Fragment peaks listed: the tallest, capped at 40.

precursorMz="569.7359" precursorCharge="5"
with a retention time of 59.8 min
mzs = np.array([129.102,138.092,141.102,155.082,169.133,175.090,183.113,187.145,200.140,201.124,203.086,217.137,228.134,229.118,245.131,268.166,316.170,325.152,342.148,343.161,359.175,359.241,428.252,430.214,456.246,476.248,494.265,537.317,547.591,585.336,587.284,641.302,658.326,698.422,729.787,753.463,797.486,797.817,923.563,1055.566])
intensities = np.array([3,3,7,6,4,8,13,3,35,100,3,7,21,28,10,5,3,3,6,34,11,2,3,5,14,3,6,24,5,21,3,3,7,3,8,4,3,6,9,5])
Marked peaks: 359.241 [y3 +AIR], 585.336 [y5 +PE], 698.422 [y6 +I], 923.563 [y8 +PK], 729.787 [y20^3+], 753.463 [y21^3+ +A], 229.118 [b2 +DL], 343.161 [b3 +N], 456.246 [b4 +L], 587.284 [b5 +M], 658.326 [b6 +A], 325.152 [b3-H2O], 641.302 [b6-NH3], 201.124 [a2], 428.252 [a4], 155.082 [PG internal], 175.090 [MA-CO internal], 200.140 [LN-CO internal], 203.086 [MA internal], 217.137 [LM-CO internal], 228.134 [LN internal], 245.131 [LM internal], 268.166 [PGL internal], 316.170 [LMA internal], 359.175 [NLM internal], 430.214 [NLMA internal]
Candidate sequences:
  DLNLMAPGLTIQAVRVTKPKIPEAIR, fairly high
Modifications: none
Calculated monoisotopic mass: 2843.6419 Da
Precursor error: +0.4 ppm
Explained intensity: 80%
Organism: Homo sapiens
Residues whose order the peaks leave open: D1-L2, P7-K18, P19-K20, P22-E23, A24-R26

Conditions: Taxon: Homo sapiens. The proteins had been digested by trypsin. Dissociation method: HCD.